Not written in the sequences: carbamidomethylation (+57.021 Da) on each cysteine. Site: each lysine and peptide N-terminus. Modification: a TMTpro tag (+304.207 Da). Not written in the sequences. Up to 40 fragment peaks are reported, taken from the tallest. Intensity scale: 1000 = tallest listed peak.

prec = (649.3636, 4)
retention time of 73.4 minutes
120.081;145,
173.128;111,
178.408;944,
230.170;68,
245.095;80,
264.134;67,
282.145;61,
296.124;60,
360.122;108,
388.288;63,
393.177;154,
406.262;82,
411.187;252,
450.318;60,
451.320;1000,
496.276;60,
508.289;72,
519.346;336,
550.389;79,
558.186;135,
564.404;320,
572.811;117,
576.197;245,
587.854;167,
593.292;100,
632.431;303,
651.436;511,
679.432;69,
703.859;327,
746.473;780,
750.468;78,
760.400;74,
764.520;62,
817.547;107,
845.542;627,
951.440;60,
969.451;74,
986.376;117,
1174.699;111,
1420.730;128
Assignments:
mz,ion
451.320,y1 +K
564.404,y2 +L
651.436,y3 +S
764.520,y4 +I
1174.699,y8
587.854,y8 2+
406.262,b1 +T
519.346,b2 +L
632.431,b3 +I
746.473,b4 +N
845.542,b5 +V
1420.730,b10
817.547,a5
245.095,PM(ox) internal
264.134,PPS-H2O internal
282.145,PPS internal
360.122,PM(ox)D internal
411.187,SEPP internal
576.197,PM(ox)DSE internal
Proposed peptides:
1) TLINVPM(ox)DSEPPSEISLK, probability 95%
Calculated monoisotopic mass: 2593.4170 Da
Error: +3.2 ppm
Bonds covered: 10 of 17
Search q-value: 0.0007
Source protein: Coatomer subunit beta (COPB1, P53618)
Neutral mass: 2593.425 Da
Termini: one end was not made by the enzyme

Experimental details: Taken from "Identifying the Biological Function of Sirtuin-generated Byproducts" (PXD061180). Sampled organism(s): Homo sapiens. Sample details: strain: HCT116; material: cell lysate; extract: soluble fraction after 48-58 °C heat gradient; multiplexed treatments: water control, O-acetyl-ADP-ribose, ADP-ribose, nicotinamide, NAD, AMP (1 mM each). Protease used: trypsin. Fragmentation by HCD; spectra measured on Orbitrap Fusion Lumos.